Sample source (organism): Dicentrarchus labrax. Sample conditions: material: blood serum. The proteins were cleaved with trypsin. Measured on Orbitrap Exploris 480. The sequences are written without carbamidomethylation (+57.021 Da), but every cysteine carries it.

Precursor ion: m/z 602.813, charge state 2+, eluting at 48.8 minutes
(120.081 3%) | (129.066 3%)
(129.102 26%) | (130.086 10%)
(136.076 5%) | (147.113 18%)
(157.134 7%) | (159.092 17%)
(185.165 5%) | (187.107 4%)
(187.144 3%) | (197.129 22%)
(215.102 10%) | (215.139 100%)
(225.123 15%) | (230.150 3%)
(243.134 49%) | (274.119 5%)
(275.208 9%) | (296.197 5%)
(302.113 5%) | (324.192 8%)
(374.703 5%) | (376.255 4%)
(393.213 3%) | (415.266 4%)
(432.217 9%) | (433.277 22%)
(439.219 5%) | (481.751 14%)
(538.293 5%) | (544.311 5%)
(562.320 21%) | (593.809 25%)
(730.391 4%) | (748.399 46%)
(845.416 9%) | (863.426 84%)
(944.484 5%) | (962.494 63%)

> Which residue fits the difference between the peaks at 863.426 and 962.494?
The separation is 99.068, consistent with valine (V) at residue mass 99.068.

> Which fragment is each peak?
147.113: y1, 275.208: y2, 376.255: y3, 433.277: y4, 562.320: y5, 748.399: y6, 374.703: y6^2, 863.426: y7, 432.217: y7^2, 962.494: y8, 481.751: y8^2, 538.293: y9^2, 243.134: b2, 129.102: y1-18, 130.086: y1-17, 415.266: y4-18, 544.311: y5-18, 730.391: y6-18, 845.416: y7-18, 944.484: y8-18, 225.123: b2-18, 324.192: b3-18, 439.219: b4-18, 215.139: a2, 593.809: prec-18^2, 187.107: internal VD-28, 215.102: internal VD, 230.150: internal TK, 274.119: internal DW-28, 302.113: internal DW, 159.092: imm W

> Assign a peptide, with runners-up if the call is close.
#1 ELVDWEGTKK 99%

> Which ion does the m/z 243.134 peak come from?
What appears at m/z 243.134 is b2, namely the first 2 residues (EL), charge 1+.